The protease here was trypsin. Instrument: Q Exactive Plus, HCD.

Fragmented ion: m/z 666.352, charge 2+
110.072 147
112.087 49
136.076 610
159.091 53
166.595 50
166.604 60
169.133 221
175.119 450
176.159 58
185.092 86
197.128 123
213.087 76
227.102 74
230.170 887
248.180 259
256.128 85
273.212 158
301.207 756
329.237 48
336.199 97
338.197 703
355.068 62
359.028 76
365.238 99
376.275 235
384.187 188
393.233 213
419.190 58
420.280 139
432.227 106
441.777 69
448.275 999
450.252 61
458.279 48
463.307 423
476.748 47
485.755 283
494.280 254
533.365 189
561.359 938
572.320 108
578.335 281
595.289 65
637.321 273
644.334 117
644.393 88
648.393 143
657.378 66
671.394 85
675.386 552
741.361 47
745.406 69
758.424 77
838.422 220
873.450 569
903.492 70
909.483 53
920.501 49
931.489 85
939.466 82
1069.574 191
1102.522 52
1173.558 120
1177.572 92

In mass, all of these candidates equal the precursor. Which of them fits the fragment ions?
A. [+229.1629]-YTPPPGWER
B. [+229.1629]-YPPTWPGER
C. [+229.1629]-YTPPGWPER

Choose C, [+229.1629]-YTPPGWPER. Looking at matched b and y ions, we get 6 for A, 3 for B and 8 for C.

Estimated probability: 0.99
Peak labels: y1 = 175.12 | y6 = 741.36 | y7 = 838.42 | y8 = 939.47 | b1 = 393.23 | b2 = 494.28 | b5 = 745.41 | b6 = 931.49 | y3-NH3 = 384.19 | a1 = 365.24 | a6 = 903.49 | R-NH3 immonium = 112.09 | Y immonium = 136.08 | W immonium = 159.09 | whole tag = 230.17